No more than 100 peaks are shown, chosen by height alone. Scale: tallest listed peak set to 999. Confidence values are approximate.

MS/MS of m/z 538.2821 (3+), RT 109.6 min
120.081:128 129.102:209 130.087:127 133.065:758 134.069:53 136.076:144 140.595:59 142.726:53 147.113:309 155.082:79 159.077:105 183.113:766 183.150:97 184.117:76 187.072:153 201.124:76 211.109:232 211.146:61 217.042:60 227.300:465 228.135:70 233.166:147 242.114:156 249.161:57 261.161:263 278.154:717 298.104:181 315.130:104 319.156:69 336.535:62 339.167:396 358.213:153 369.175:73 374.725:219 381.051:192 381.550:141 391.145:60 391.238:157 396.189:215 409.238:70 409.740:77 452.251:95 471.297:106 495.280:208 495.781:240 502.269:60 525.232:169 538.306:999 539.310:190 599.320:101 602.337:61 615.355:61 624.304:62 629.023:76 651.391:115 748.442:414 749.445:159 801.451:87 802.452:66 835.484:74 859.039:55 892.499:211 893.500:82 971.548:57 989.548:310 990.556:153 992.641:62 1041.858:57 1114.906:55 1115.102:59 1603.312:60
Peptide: [Gln->pyro-Glu]-QVQGEVPGSPIFIMK [strong, 90%]
Mods: cyclisation to pyroglutamate on the N-terminus | Elemental formula: C74H117N17O21S | Mass error: -5.3 ppm | Intensity explained: 63% | Bonds covered: 12 of 14 | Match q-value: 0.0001 | Measured neutral mass: 1611.824 Da | Order not fixed by the main ion series: Q1-V2, I11-F12
Peak identities: 147.11: y1, 278.15: y2, 391.24: y3, 651.39: y5, 748.44: y6, 374.73: y6(2+), 835.48: y7, 892.50: y8, 989.55: y9, 495.28: y9(2+), 211.11: b2, 339.17: b3, 396.19: b4, 525.23: b5, 624.30: b6, 129.10: y1-18, 130.09: y1-17, 409.24: y7-18(2+), 971.55: y9-18, 183.11: a2, 155.08: int PG, 159.08: int GE-28, 183.15: int PI-28, 187.07: int GE, 211.15: int PI, 228.14: int VQ, 233.17: int IF-28, 242.11: int PGS, 261.16: int IF, 315.13: int QGE, 358.21: int PIF, 452.25: int PGSPI, 471.30: int PIFI, 599.32: int PGSPIF, 602.34: int PIFIM, 120.08: imm F, 184.12: a2 iso1, 495.78: y9(2+) iso1, 749.45: y6 iso1, 893.50: y8 iso1, 990.56: y9 iso1

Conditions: The sample material stems from Arabidopsis thaliana. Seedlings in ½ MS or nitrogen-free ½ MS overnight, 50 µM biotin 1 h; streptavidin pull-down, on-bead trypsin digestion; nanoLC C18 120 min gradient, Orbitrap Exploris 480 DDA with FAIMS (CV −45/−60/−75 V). Experimental condition: strain: Col-0; material: seedlings, 7-day-old; extract: streptavidin pull-down of biotinylated proteins, on-bead trypsin digest. Peptides were generated by digestion with trypsin. Mass spectrometer Orbitrap Exploris 480, fragmentation HCD.